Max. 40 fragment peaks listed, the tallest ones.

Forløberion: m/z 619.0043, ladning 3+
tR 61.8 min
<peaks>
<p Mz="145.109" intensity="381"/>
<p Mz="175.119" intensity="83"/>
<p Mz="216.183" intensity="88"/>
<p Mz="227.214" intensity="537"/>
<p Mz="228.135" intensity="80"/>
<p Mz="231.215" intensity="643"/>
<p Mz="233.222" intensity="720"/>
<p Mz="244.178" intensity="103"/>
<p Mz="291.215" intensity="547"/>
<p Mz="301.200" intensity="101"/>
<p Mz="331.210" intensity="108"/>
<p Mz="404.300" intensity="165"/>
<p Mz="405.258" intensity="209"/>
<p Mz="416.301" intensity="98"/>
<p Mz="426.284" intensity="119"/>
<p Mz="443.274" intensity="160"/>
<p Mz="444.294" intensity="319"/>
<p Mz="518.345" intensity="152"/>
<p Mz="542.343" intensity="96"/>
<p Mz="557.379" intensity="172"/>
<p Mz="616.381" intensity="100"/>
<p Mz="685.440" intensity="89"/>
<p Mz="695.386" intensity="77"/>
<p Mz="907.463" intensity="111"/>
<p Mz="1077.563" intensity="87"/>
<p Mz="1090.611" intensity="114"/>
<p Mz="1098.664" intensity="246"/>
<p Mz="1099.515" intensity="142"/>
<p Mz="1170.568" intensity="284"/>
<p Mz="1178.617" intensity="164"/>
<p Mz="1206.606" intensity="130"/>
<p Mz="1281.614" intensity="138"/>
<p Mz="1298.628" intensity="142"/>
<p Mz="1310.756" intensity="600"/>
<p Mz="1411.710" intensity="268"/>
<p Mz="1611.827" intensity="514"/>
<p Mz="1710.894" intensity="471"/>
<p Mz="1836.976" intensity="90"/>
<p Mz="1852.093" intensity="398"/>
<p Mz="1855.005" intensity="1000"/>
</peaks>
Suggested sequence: (itraq4)-VSIIQAGGANEMLNK(itraq4) and a sodium ion in place of a proton (+21.982 Da), position not fixed by the fragments - good
Observed mass: 1853.991 Da
Assigned peaks:
* 291.215 = y(1) +K(itraq4)
* 405.258 = y(2) +N
* 518.345 = y(3) +L
* 1170.568 = y(10)
* 1298.628 = y(11) +Q
* 1411.710 = y(12) +I
* 1611.827 = y(14) +SI
* 244.178 = b(1) +(itraq4)-V
* 331.210 = b(2) +S
* 444.294 = b(3) +I
* 557.379 = b(4) +I
* 685.440 = b(5) +Q
* 426.284 = b(3)-H2O
* 216.183 = a(1)
* 416.301 = a(3)
* 1855.005 = prec
* 145.109 = whole tag

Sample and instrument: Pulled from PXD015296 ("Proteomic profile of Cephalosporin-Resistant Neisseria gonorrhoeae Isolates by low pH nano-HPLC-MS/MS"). This one is from Neisseria gonorrhoeae. Sample conditions: material: cells; medium: GC agar; time: 20 h growth; extract: whole-cell lysate, tryptic peptides; itraq channels: reference strain ATCC 49226 (114) and three cephalosporin-resistant clinical isolates (115, 116, 117). For digestion, trypsin was used. Instrument of acquisition: Q Exactive.